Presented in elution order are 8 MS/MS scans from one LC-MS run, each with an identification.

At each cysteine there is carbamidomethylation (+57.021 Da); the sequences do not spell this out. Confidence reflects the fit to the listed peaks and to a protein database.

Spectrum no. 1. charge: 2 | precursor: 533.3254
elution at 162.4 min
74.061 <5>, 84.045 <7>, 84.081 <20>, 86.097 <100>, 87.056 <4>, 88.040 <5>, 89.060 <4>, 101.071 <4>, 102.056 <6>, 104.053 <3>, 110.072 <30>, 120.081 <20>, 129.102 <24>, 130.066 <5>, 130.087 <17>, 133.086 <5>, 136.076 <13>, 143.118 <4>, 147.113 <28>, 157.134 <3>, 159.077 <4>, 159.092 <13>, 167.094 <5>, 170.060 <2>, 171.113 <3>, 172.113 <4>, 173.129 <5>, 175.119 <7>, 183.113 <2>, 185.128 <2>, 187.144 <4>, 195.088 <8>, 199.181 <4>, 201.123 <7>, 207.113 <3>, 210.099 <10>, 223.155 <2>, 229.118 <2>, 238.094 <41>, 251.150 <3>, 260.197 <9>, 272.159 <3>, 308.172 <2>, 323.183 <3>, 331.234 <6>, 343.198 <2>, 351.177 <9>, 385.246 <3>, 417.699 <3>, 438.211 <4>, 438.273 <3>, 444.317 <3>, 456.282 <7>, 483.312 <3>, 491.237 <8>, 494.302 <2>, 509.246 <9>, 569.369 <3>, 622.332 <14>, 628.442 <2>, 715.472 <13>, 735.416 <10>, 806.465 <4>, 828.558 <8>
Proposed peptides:
1. [+43.0058]-GHLSAILAIK 0.99
Chemical formula: C48H84N14O13; Protein match: Tumor necrosis factor alpha-induced protein 2 (TNFAIP2, Q03169); Protein's organism: Homo sapiens; Order taken from the database: none
Annotated peaks:
147.113	y1
260.197	y2
331.234	y3
444.317	y4
628.442	y6
715.472	y7
828.558	y8
483.312	y9^2
238.094	b2
351.177	b3
438.211	b4
509.246	b5
622.332	b6
735.416	b7
129.102	y1-18
130.087	y1-17
491.237	b5-18
210.099	a2
323.183	a3
157.134	int(AI-28)
159.077	int(SA)
173.129	int(LS-28)
183.113	int(LS-18)
185.128	int(AI)
201.123	int(LS)
223.155	int(HL-28)
251.150	int(HL)
272.159	int(LSA)
385.246	int(LSAI)
84.081	imm(K-17)
86.097	imm(L/I)
110.072	imm(H)

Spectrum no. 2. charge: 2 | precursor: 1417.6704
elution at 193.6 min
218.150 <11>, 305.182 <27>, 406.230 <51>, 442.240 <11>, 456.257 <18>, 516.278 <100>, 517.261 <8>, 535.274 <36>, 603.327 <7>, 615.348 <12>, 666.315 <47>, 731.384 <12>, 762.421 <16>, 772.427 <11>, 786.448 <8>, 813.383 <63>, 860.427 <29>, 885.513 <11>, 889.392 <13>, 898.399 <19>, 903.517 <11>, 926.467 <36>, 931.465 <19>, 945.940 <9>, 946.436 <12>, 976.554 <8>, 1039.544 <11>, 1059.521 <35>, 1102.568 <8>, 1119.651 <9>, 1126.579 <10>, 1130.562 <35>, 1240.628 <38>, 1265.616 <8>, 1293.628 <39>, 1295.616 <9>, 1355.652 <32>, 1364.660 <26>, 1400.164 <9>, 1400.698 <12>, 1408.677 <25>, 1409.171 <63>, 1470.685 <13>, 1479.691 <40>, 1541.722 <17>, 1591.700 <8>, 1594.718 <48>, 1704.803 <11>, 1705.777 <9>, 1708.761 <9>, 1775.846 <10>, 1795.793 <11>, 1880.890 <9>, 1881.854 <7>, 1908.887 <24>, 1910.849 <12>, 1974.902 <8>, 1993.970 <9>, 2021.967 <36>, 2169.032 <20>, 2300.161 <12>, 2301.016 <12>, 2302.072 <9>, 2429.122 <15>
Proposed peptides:
1. RAVEFQEAQAYADDNSLLFMETSAK 0.99
Chemical formula: C123H188N32O43S; Protein match: Ras-related protein Rab-5C (RAB5C, P51148); Protein's organism: Homo sapiens; Order taken from the database: R1-E4, A24-K25
Annotated peaks:
218.150	y2
305.182	y3
406.230	y4
535.274	y5
666.315	y6
813.383	y7
926.467	y8
1039.544	y9
1126.579	y10
1240.628	y11
1355.652	y12
1470.685	y13
1541.722	y14
1974.902	y18
456.257	b4
603.327	b5
731.384	b6
860.427	b7
931.465	b8
1059.521	b9
1130.562	b10
1293.628	b11
1364.660	b12
1479.691	b13
1594.718	b14
1708.761	b15
1795.793	b16
898.399	b16^2
1908.887	b17
2021.967	b18
2169.032	b19
2429.122	b21
517.261	y5-18
889.392	b16-18^2
945.940	b17-18^2
946.436	b17-17^2
1102.568	a10
1880.890	a17
1993.970	a18
1408.677	prec-18^2
1409.171	prec-17^2

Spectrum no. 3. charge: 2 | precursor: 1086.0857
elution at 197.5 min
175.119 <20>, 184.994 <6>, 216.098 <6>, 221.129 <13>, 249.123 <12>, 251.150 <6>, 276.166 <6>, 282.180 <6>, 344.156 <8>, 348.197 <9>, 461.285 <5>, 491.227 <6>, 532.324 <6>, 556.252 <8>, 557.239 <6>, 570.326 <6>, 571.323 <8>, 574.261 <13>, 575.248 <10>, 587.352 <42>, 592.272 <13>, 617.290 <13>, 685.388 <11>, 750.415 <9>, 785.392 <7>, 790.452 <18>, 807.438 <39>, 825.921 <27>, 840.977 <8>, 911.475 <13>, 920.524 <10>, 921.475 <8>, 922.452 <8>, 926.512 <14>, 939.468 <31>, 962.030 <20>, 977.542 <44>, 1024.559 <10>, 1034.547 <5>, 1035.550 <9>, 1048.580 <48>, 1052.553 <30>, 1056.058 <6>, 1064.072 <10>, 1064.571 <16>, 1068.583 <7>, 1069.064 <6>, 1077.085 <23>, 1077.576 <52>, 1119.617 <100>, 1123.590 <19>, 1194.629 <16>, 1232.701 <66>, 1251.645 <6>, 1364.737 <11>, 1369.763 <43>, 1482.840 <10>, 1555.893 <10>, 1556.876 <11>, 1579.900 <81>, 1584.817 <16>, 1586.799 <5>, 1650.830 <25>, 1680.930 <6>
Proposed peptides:
1. TFAGNTPLHLAAGLGYPTLTR 0.99
Chemical formula: C99H155N27O28; Protein match: Nuclear factor NF-kappa-B p100 subunit (NFKB2, Q00653); Protein's organism: Homo sapiens; Order taken from the database: T1-F2, G4-N5, P17-L19
Annotated peaks:
175.119	y1
276.166	y2
587.352	y5
750.415	y6
807.438	y7
920.524	y8
977.542	y9
1048.580	y10
1119.617	y11
1232.701	y12
1369.763	y13
685.388	y13^2
1482.840	y14
1579.900	y15
790.452	y15^2
1680.930	y16
840.977	y16^2
926.512	y18^2
962.030	y19^2
249.123	b2
491.227	b5
592.272	b6
939.468	b9
1052.553	b10
1123.590	b11
1194.629	b12
1251.645	b13
1364.737	b14
1584.817	b16
570.326	y5-17
574.261	b6-18
575.248	b6-17
1034.547	b10-18
221.129	a2
911.475	a9
1024.559	a10
1077.085	prec-18^2
1077.576	prec-17^2
216.098	int(NT)
251.150	int(LH)
344.156	int(AGNT)
461.285	int(PLHL)
532.324	int(PLHLA)

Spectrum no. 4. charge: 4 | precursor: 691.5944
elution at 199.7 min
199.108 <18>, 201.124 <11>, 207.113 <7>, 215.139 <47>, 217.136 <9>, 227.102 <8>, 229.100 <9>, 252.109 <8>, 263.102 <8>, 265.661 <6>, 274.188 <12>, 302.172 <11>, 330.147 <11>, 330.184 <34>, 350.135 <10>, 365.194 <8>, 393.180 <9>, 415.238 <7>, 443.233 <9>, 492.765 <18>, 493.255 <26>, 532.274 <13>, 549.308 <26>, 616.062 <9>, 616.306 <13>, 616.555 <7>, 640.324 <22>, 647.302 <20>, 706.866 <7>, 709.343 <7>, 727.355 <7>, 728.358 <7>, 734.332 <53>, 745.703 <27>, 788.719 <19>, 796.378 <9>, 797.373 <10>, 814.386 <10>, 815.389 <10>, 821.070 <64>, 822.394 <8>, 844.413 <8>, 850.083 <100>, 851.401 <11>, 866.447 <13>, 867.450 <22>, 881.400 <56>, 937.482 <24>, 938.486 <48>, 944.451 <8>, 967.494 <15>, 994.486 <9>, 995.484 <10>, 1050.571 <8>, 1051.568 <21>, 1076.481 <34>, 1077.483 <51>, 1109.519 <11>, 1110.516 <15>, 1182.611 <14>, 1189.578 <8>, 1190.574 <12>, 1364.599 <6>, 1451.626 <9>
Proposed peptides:
1. TLSPEFNERFEWELPLDEAQRR as its M+1 isotope 0.90
Chemical formula: C123H184N34O39; Protein match: Extended synaptotagmin-1 (ESYT1, Q9BSJ8); Protein's organism: Homo sapiens; Order taken from the database: T1-L2, F6-E11, W12-E13, P15-D17, A19-R22
Annotated peaks:
265.661	y4^2
330.184	y5^2
492.765	y8^2
549.308	y9^2
706.866	y11^2
745.703	y17^3
788.719	y18^3
821.070	y19^3
850.083	y20^3
215.139	b2
302.172	b3
967.494	y8-17

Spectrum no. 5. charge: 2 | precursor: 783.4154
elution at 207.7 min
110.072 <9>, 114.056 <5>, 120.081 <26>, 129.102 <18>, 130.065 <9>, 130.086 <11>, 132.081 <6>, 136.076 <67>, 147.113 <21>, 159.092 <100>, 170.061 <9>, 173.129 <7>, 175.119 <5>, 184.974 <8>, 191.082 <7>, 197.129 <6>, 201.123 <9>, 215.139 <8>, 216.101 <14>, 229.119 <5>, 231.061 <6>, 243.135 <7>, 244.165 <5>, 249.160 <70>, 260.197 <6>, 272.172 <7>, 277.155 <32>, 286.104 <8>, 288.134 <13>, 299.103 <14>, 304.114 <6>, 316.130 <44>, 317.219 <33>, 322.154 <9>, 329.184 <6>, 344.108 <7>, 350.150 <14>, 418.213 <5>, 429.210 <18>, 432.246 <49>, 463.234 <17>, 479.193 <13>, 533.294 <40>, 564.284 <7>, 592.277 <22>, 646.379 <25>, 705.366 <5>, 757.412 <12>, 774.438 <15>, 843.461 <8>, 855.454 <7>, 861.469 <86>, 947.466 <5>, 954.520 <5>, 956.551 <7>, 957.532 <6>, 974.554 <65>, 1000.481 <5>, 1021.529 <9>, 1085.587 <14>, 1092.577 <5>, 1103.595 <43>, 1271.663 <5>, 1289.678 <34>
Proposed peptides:
1. LYWELSQLTN[+0.9840]GIK 0.99
Chemical formula: C73H112N16O22; Protein match: Mucin-16 (MUC16, Q8WXI7); Protein's organism: Homo sapiens; Order taken from the database: L1-Y2
Annotated peaks:
147.113	y1
260.197	y2
317.219	y3
432.246	y4
533.294	y5
646.379	y6
774.438	y7
861.469	y8
974.554	y9
1103.595	y10
1289.678	y11
277.155	b2
463.234	b3
592.277	b4
705.366	b5
129.102	y1-18
130.086	y1-17
757.412	y7-17
843.461	y8-18
956.551	y9-18
957.532	y9-17
1085.587	y10-18
1271.663	y11-18
249.160	a2
564.284	a4
173.129	int(LS-28)
197.129	int(LT-18)
201.123	int(LS)
215.139	int(LT)
243.135	int(EL)
288.134	int(WE-28)
316.130	int(WE)
322.154	int(YW-28)
329.184	int(LSQ)
350.150	int(YW)
479.193	int(YWE)
136.076	imm(Y)
159.092	imm(W)

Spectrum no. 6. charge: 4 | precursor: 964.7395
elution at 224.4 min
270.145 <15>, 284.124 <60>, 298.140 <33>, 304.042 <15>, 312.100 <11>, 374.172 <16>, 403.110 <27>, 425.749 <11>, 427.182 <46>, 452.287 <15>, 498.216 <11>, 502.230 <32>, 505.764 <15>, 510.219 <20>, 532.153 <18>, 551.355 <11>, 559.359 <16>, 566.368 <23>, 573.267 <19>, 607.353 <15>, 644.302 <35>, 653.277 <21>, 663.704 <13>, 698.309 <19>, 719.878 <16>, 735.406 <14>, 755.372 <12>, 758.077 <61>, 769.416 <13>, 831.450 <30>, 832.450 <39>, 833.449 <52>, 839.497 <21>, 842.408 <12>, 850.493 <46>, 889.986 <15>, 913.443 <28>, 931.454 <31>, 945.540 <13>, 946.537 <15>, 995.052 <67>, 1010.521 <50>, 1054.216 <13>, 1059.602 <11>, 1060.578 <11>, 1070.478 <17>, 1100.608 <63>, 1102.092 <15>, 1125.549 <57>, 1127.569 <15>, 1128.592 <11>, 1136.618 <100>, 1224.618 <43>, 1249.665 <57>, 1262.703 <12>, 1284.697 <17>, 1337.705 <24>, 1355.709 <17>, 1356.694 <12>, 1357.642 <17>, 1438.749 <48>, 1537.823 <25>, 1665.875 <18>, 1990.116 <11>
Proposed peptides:
1. SSLPEFQAAPEAEPEPGEPLLQVTLVDCPGHASLIR as its M+1 isotope 0.90
Chemical formula: C170H268N44O56S; Protein match: Selenocysteine-specific elongation factor (EEFSEC, P57772); Protein's organism: Homo sapiens; Order taken from the database: S1-A9, P10-E13, P14-E15, P16-E18, P29-H31, A32-R36
Annotated peaks:
559.359	y5
850.493	y8
425.749	y8^2
1010.521	y9
505.764	y9^2
1125.549	y10
1224.618	y11
1337.705	y12
1438.749	y13
719.878	y13^2
1537.823	y14
769.416	y14^2
1665.875	y15
833.449	y15^2
889.986	y16^2
946.537	y17^2
995.052	y18^2
663.704	y18^3
1136.618	y21^2
758.077	y21^3
1249.665	y23^2
931.454	b9
1357.642	b13
270.145	b3-18
842.408	b8-18
913.443	b9-18
284.124	int(EPG)
298.140	int(APE)
374.172	int(PEF)
427.182	int(PEAE)
452.287	int(PLLQ)
502.230	int(PEFQ)
510.219	int(PEPGE)
551.355	int(PLLQV)
573.267	int(PEFQA)
644.302	int(PEFQAA)
653.277	int(PEAEPE)

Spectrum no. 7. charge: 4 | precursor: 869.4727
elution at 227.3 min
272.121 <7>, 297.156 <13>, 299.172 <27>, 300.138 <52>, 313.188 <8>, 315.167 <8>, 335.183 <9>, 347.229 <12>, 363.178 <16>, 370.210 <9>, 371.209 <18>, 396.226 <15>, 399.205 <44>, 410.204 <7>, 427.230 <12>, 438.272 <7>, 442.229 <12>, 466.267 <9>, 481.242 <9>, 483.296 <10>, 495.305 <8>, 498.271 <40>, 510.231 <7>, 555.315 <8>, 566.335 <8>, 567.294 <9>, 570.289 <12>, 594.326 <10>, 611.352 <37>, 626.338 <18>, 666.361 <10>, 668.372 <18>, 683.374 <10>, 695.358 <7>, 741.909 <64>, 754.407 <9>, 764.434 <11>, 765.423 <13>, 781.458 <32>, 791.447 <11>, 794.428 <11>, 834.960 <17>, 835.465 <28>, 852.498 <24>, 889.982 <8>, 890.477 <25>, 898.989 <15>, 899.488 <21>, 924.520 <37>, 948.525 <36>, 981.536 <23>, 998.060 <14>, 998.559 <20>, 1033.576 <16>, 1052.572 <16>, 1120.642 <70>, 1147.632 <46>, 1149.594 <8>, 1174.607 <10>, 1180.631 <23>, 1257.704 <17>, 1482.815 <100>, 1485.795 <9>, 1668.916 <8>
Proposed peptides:
1. AQVQALGLAEAQPMAVVQSVPGAHPVPVYAFSIK as its M+1 isotope 0.90
Chemical formula: C159H253N41O44S; Protein match: Protein PML (PML, P29590); Protein's organism: Homo sapiens; Order taken from the database: A1-V3, P13-M14, P21-A23, P25-V26, P27-F31, S32-K34
Annotated peaks:
347.229	y3
924.520	y8
1120.642	y10
1257.704	y11
1482.815	y14
741.909	y14^2
791.447	y15^2
1668.916	y16
834.960	y16^2
898.989	y17^2
948.525	y18^2
998.060	y19^2
1033.576	y20^2
1147.632	y22^2
765.423	y22^3
299.172	b3
427.230	b4
498.271	b5
611.352	b6
668.372	b7
781.458	b8
852.498	b9
981.536	b10
1052.572	b11
1180.631	b12
889.982	y17-18^2
890.477	y17-17^2
410.204	b4-17
481.242	b5-17
594.326	b6-17
764.434	b8-17
835.465	b9-17
297.156	int(AQP)
300.138	int(PMA)
313.188	int(QAL)
315.167	int(VQS)
363.178	int(PGAH)
370.210	int(QALG)
399.205	int(PMAV)
626.338	int(PMAVVQ)
899.488	y17^2 isotope
998.559	y19^2 isotope

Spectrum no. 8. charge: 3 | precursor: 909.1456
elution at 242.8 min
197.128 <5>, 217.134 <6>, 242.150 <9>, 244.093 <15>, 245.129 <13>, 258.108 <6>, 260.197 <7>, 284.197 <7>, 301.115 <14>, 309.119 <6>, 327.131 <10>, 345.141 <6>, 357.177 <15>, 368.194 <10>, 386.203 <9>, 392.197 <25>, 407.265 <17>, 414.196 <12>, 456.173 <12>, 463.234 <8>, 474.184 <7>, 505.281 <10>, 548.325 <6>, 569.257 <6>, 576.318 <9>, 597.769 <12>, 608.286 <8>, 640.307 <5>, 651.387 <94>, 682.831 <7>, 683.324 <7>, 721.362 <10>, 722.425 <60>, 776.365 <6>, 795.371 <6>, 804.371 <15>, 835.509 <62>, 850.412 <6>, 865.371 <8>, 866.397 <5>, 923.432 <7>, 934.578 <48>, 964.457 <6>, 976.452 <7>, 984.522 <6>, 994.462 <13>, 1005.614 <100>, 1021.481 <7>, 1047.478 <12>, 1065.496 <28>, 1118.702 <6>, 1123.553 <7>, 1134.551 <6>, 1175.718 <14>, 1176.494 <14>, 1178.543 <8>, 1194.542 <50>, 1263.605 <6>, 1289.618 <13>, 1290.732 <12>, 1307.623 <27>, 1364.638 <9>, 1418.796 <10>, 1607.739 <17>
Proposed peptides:
1. ESQELAQHAAEIGADGIAVIAPFFLK 0.99
Chemical formula: C124H193N31O38; Protein match: N-acetylneuraminate lyase (NPL, Q9BXD5); Protein's organism: Homo sapiens; Order taken from the database: E1-Q3, L5-H8, A14-D15, P22-F23, L25-K26
Annotated peaks:
260.197	y2
407.265	y3
651.387	y5
722.425	y6
835.509	y7
934.578	y8
1005.614	y9
1118.702	y10
1175.718	y11
1418.796	y14
345.141	b3
474.184	b4
923.432	b8
994.462	b9
1065.496	b10
1194.542	b11
597.769	b11^2
1307.623	b12
1364.638	b13
682.831	b13^2
1607.739	b16
804.371	b16^2
327.131	b3-18
456.173	b4-18
569.257	b5-18
976.452	b9-18
1047.478	b10-18
1289.618	b12-18
795.371	b16-18^2
217.134	int(PF-28)
242.150	int(IGA)
244.093	int(GAD)
245.129	int(PF)
258.108	int(QE)
284.197	int(IAV)
301.115	int(GADG)
357.177	int(IGAD)
392.197	int(PFF)
463.234	int(APFF)
505.281	int(PFFL)

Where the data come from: Sampled organism(s): Homo sapiens. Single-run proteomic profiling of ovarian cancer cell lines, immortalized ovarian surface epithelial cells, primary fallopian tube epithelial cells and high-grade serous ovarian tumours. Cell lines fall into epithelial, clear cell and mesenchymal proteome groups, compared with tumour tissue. Conditions of this sample: material: high-grade serous ovarian tumour tissue; clinical group: high-grade serous ovarian cancer. Digestion protease: trypsin. Dissociation method: HCD.